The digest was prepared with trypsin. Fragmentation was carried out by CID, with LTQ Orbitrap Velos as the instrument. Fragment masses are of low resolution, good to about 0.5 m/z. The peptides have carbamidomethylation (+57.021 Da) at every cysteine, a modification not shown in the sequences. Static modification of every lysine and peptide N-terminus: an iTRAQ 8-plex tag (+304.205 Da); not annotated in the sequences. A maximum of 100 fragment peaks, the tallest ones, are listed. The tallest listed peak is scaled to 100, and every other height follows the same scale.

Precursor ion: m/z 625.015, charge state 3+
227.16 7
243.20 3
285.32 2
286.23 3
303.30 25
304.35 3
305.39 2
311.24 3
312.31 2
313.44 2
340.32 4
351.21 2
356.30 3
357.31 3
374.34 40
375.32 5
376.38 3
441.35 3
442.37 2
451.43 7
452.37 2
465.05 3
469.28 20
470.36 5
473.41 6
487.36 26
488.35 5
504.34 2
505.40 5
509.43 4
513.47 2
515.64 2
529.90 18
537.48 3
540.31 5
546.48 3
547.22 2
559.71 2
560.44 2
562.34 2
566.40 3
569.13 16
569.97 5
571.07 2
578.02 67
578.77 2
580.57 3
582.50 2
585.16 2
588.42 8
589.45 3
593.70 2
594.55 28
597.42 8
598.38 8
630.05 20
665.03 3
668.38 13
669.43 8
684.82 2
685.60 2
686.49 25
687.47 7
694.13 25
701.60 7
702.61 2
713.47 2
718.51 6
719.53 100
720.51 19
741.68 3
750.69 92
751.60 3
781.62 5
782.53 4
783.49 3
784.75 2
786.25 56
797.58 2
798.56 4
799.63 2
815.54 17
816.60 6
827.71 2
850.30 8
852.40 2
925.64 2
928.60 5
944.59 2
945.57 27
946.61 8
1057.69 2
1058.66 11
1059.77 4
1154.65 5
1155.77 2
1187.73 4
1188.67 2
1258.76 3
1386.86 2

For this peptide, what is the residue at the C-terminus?
Arginine, written R.

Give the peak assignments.
y2-NH3+ at 286.23, y2+ at 303.30, y3-H2O+ at 356.30, y3-NH3+ at 357.31, y3+ at 374.34, y3+ 13C at 375.32, y8++ at 465.05, y4-H2O+ at 469.28, y4+ at 487.36, y4+ 13C at 488.35, b2+ at 505.40, y10-H2O++ at 569.13, y10++ at 578.02, b3-H2O+ at 588.42, b3-H2O+ 13C at 589.45, b8++ at 594.55, y5-H2O+ at 597.42, b9++ at 630.05, y6-H2O+ at 668.38, y6+ at 686.49, y6+ 13C at 687.47, b10++ at 694.13, b4+ at 719.53, b4+ 13C at 720.51, b11++ at 750.69, b12++ at 786.25, y7+ at 815.54, y8+ at 928.60, b6+ at 945.57, b6+ 13C at 946.61, y9+ at 1057.69, b7+ at 1058.66, b7+ 13C at 1059.77, y10+ at 1154.65, y10+ 13C at 1155.77, b8+ at 1187.73, b8+ 13C at 1188.67, b9+ at 1258.76, b10+ at 1386.86

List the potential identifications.
  AETLPEIEAQLAQR 99%

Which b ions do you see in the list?
b2, b4, b6, b7, b8, b9, b10, b11 and b12.

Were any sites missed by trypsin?
No.

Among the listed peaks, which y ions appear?
y2, y3, y4, y6, y7, y8, y9 and y10.

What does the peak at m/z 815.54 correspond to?
mz=815.54; ion=y7+; description=the last 7 residues (EAQLAQR), charge 1+